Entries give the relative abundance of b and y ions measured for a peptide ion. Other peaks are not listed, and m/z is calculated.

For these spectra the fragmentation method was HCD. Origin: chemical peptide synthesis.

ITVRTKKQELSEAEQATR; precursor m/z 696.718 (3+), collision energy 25
414.277 ... 7 b7++
475.262 ... 13 y4
478.306 ... 20 b8++
542.827 ... 40 b9++
599.369 ... 100 b10++
604.305 ... 13 y5
642.885 ... 27 b11++
675.342 ... 33 y6
695.352 ... 13 y12++
699.451 ... 13 b6
707.407 ... 40 b12++
742.925 ... 20 b13++
804.385 ... 20 y7
807.446 ... 13 b14++
827.546 ... 13 b7
891.417 ... 60 y8
1004.501 ... 20 y9
1133.543 ... 13 y10

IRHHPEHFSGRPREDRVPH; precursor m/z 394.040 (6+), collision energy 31
156.077 ... 72 y1
204.129 ... 5 b3++
253.130 ... 22 y2
254.653 ... 9 y4++
270.192 ... 57 b2
272.659 ... 15 b4++
303.160 ... 6 b7+++
312.167 ... 18 y5++
335.846 ... 2 y8+++
352.198 ... 3 y3
385.706 ... 14 b6++
406.887 ... 8 y10+++
407.251 ... 100 b3
435.897 ... 39 y11+++
454.236 ... 14 b7++
454.738 ... 43 y7++
484.920 ... 76 y12+++
503.265 ... 13 y8++
508.299 ... 8 y4
530.606 ... 61 y13+++
544.310 ... 60 b4
573.620 ... 50 y14+++
605.971 ... 11 y15+++
623.326 ... 9 y5
653.342 ... 9 y11++
726.876 ... 8 y12++
770.406 ... 11 b6

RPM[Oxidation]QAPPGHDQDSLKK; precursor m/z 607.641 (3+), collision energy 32
147.113 ... 60 y1
254.161 ... 7 b2
265.131 ... 13 b4++
275.208 ... 22 y2
300.650 ... 22 b5++
349.176 ... 22 b6++
401.197 ... 4 b3
475.324 ... 20 y4
485.751 ... 24 y8++
494.743 ... 16 b9++
529.255 ... 27 b4
552.256 ... 36 b10++
562.788 ... 11 y10++
590.351 ... 7 y5
600.292 ... 100 b5
611.315 ... 33 y11++
616.285 ... 13 b11++
673.799 ... 53 b12++
697.345 ... 4 b6
717.315 ... 40 b13++
718.409 ... 16 y6
773.857 ... 22 b14++
833.436 ... 49 y7
837.904 ... 24 b15++
851.419 ... 38 b8
970.495 ... 9 y8
1027.517 ... 22 y9
1103.505 ... 4 b10
1124.569 ... 38 y10

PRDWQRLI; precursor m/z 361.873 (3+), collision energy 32
127.584 ... 4 b2++
132.102 ... 22 y1
185.098 ... 29 b3++
245.186 ... 9 y2
254.161 ... 49 b2
278.137 ... 16 b4++
342.167 ... 4 b5++
369.188 ... 100 b3
401.287 ... 69 y3
420.217 ... 81 b6++
476.759 ... 13 b7++
493.780 ... 36 y7++
529.346 ... 68 y4
555.267 ... 22 b4
683.326 ... 15 b5
715.425 ... 13 y5
830.452 ... 3 y6

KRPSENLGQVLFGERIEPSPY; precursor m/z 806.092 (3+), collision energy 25
182.081 ... 3 y1
279.134 ... 100 y2
285.203 ... 2 b2
366.166 ... 5 y3
413.233 ... 1 b7++
463.219 ... 21 y4
505.773 ... 17 b9++
555.307 ... 31 b10++
592.261 ... 2 y5
611.849 ... 26 b11++
654.335 ... 2 y11++
685.383 ... 13 b12++
713.894 ... 2 b13++
778.415 ... 2 b14++
825.458 ... 3 b7
856.466 ... 3 b15++
861.446 ... 2 y7
882.479 ... 2 b8
913.008 ... 6 b16++
977.529 ... 41 b17++
990.489 ... 2 y8
1010.538 ... 3 b9
1026.055 ... 2 b18++
1047.510 ... 14 y9
1069.571 ... 32 b19++
1109.606 ... 3 b10
1194.579 ... 13 y10
1222.690 ... 1 b11
1307.663 ... 6 y11

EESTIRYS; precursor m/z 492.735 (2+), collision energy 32
106.050 ... 4 y1
259.092 ... 8 b2
269.113 ... 6 y2
320.177 ... 6 y5++
425.214 ... 58 y3
538.298 ... 57 y4
639.346 ... 40 y5
726.378 ... 100 y6
855.421 ... 7 y7

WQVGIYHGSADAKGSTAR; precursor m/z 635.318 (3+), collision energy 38
175.119 ... 22 y1
246.156 ... 3 y2
310.180 ... 7 y6++
315.145 ... 29 b2
345.698 ... 9 y7++
414.214 ... 3 b3
434.236 ... 8 y4
471.235 ... 5 b4
491.257 ... 78 y5
510.757 ... 8 y11++
550.270 ... 2 b10++
579.286 ... 60 y12++
619.352 ... 16 y6
643.302 ... 14 b12++
660.818 ... 20 y13++
690.389 ... 50 y7
745.871 ... 12 y15++
795.405 ... 20 y16++
805.416 ... 16 y8
876.453 ... 16 y9
963.485 ... 22 y10
1020.507 ... 100 y11
1157.566 ... 28 y12
1320.629 ... 9 y13

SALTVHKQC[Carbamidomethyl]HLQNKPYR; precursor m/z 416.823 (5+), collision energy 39
159.076 ... 18 b2
175.119 ... 44 y1
218.121 ... 8 y3++
338.182 ... 31 y2
339.190 ... 5 y5++
373.208 ... 1 b4
435.235 ... 100 y3
459.761 ... 3 y7++
491.258 ... 2 y11+++
513.263 ... 1 b9++
528.291 ... 7 y8++
536.944 ... 13 y12+++
563.330 ... 14 y4
603.649 ... 1 y14+++
608.306 ... 5 y9++
672.336 ... 6 y10++
677.373 ... 27 y5
736.383 ... 19 y11++
804.912 ... 7 y12++
805.432 ... 36 y6
918.516 ... 20 y7
1055.574 ... 7 y8
1215.605 ... 7 y9
1343.664 ... 4 y10